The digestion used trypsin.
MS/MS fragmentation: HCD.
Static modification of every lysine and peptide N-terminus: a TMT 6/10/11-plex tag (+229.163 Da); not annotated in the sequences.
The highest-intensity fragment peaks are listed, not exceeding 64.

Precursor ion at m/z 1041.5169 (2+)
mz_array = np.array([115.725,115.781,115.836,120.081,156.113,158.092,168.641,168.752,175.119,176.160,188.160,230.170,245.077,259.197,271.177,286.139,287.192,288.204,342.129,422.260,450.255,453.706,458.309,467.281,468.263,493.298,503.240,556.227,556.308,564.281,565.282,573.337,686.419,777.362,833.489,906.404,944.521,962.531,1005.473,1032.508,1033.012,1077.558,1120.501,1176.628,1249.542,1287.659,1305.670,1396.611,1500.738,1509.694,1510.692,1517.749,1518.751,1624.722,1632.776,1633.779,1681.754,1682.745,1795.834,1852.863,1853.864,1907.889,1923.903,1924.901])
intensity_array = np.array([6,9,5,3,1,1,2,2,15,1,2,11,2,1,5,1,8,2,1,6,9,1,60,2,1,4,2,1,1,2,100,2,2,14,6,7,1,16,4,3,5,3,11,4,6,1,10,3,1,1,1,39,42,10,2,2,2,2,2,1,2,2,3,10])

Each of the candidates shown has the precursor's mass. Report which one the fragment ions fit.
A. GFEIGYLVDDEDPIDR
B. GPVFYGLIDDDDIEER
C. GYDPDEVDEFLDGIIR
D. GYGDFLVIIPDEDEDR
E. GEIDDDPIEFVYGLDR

Candidate C.

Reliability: confident
Peak labels: 175.12 y1 +R, 288.20 y2 +I, 458.31 y4 +GI, 573.34 y5 +D, 686.42 y6 +L, 833.49 y7 +F, 962.53 y8 +E, 1077.56 y9 +D, 1176.63 y10 +V, 1305.67 y11 +E, 1517.75 y13 +PD, 1632.78 y14 +D, 1795.83 y15 +Y, 287.19 b1 +G, 450.26 b2 +Y, 565.28 b3 +D, 777.36 b5 +PD, 906.40 b6 +E, 1005.47 b7 +V, 1120.50 b8 +D, 1249.54 b9 +E, 1396.61 b10 +F, 1509.69 b11 +L, 1624.72 b12 +D, 1681.75 b13 +G, 158.09 y1-NH3, 271.18 y2-NH3, 556.31 y5-NH3, 944.52 y8-H2O, 1287.66 y11-H2O, 259.20 a1, 422.26 a2, 1032.51 precursor-H2O^2, 245.08 DE internal, 286.14 LDG internal, 342.13 PDE internal, 556.23 PDEVD internal, 120.08 immonium F, 230.17 intact tag, 1033.01 precursor-H2O^2 13C, 1510.69 b11 13C, 1518.75 y13 13C, 1633.78 y14 13C, 1682.75 b13 13C